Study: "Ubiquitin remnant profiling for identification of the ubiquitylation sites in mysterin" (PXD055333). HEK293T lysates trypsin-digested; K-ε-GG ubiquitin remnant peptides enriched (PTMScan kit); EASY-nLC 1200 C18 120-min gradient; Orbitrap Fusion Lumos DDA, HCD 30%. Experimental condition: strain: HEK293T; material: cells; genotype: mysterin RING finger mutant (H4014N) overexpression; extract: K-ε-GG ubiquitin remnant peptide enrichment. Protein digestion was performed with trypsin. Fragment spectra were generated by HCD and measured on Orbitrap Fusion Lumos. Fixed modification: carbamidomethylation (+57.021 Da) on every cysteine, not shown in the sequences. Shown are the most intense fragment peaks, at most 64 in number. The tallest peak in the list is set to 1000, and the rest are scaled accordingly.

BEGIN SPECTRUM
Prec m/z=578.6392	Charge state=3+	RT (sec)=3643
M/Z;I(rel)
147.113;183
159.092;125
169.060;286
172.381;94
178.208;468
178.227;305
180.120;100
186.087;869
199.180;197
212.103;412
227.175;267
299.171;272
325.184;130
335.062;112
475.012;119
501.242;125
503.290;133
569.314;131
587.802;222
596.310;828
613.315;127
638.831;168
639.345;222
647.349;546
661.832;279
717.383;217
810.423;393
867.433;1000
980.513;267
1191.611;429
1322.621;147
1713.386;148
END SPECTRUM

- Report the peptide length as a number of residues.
  Length: 15 residues.

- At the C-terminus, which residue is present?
  Lysine, i.e. K.

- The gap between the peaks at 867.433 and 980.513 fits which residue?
  The separation is 113.080, consistent with leucine or isoleucine (L/I) at residue mass 113.084.

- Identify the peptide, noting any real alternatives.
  {"GQILMPNIGYGSNK(+114.04)K": "high"}

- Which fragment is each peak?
  147.11 y1 +K; 503.29 y3 +NK(+114.04); 647.35 y5 +GS; 867.43 y7 +GY; 980.51 y8 +I; 1191.61 y10 +PN; 596.31 y10++; 661.83 y11++ +M; 186.09 b2 +GQ; 299.17 b3 +I; 587.80 y10-NH3++; 169.06 b2-NH3; 199.18 internal IL-CO; 212.10 internal PN; 227.18 internal IL; 325.18 internal PNI; 501.24 internal GSNK(+114.04)

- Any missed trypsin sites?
  There are none.

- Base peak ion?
  m/z 867.433 is identified as y7, representing the last 7 residues (GYGSNKK), charge 1+.

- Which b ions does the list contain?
  b2 and b3.